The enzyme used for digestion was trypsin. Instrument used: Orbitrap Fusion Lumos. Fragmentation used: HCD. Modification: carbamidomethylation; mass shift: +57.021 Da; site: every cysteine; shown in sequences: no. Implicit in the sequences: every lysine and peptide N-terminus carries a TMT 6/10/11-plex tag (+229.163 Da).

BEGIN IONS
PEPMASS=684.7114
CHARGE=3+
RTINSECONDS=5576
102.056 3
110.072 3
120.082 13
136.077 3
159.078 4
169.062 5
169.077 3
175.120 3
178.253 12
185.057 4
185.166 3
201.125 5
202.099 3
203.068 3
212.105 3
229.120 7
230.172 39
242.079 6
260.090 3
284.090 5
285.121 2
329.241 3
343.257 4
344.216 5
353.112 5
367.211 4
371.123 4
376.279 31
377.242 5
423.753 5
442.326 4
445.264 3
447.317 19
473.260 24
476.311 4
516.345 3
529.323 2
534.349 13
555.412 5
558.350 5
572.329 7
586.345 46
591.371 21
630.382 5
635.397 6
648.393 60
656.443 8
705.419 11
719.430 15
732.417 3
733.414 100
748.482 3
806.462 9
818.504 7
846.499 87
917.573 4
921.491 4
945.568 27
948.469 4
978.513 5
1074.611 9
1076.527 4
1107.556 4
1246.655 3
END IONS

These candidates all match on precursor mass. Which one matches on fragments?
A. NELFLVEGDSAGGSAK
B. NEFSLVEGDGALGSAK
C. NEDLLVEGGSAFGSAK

A. For the b and y ions, the match counts are 18 for A, 6 for B and 6 for C.

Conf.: secure, 99%
Fragment assignments: 733.414 [b4]; 846.499 [b5]; 648.393 [y5]; 586.345 [b3]; 230.172 [whole tag]; 376.279 [y1]; 945.568 [b6]; 473.260 [b2]; 591.371 [y4]; 447.317 [y2]; 719.430 [y6]; 120.082 [immonium F]; 534.349 [y3]; 705.419 [a4]; 806.462 [y7]; 1074.611 [b7]; 818.504 [a5]; 229.120 [int VE]; 242.079 [int GDS-H2O]; 978.513 [y9]; 201.125 [int VE-CO]; 344.216 [b1]; 630.382 [y5-H2O]; 558.350 [a3]; 917.573 [a6]; 921.491 [y8]; 185.057 [int DS-H2O]; 159.078 [int SA]; 1107.556 [y10]; 260.090 [int GDS]; 445.264 [a2]; 203.068 [int DS]; 102.056 [immonium E]; 1246.655 [b9]